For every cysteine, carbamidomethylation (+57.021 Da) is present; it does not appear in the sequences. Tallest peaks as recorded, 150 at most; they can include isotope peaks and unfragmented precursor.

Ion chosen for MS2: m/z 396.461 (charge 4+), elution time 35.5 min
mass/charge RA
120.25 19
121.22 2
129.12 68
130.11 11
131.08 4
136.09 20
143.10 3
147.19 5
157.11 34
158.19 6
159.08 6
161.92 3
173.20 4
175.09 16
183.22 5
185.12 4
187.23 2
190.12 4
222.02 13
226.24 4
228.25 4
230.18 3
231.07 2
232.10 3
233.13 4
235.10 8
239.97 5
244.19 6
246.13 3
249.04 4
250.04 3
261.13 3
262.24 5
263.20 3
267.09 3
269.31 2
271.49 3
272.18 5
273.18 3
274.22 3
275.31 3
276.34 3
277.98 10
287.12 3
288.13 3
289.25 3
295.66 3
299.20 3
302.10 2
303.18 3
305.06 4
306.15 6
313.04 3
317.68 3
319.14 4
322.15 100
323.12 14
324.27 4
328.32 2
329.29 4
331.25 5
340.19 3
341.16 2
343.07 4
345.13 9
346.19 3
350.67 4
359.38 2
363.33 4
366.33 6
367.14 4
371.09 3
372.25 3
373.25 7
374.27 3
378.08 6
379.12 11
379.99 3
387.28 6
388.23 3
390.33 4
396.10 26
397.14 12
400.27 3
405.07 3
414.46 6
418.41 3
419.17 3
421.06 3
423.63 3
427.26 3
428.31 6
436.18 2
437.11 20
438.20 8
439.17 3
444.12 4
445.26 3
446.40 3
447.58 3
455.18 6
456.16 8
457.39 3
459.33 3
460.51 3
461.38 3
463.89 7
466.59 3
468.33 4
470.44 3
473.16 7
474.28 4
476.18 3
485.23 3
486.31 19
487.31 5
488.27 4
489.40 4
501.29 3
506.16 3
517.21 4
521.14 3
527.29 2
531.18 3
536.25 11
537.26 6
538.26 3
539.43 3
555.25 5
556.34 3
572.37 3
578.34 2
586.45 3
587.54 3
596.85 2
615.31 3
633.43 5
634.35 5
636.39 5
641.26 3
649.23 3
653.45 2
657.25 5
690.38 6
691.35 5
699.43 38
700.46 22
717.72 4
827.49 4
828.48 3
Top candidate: AIKDNDVKYVDFR, probability 99%
Mods: none
Formula: C71H111N19O22
Protein match: Glutamine synthetase (glnA, A0A1S1P5A7)
Protein positions: 10-22
Species: Methylorubrum extorquens
Order taken from the database: A1-I2, K3-D6
Peak annotations: 120.25 -> imm. F, 136.09 -> imm. Y, 175.09 -> y1, 185.12 -> b2, 322.15 -> y2, 379.12 -> b7^2, 437.11 -> y3, 438.20 -> y3 isotope, 536.25 -> y4, 657.25 -> b6, 699.43 -> y5, 700.46 -> y5 isotope

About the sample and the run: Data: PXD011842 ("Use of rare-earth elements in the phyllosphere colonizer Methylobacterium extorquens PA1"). The sample derives from Methylorubrum extorquens PA1. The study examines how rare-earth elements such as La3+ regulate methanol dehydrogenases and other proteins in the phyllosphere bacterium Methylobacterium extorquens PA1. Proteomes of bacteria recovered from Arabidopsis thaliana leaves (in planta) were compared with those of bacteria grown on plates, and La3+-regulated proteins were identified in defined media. Sample conditions: strain: PA1; material: bacterial cells; setting: in planta (Arabidopsis thaliana phyllosphere). Proteolysis: trypsin. Precursors were fragmented using HCD; instrument: Orbitrap Fusion. Expect fragment mass errors of up to 0.5 m/z.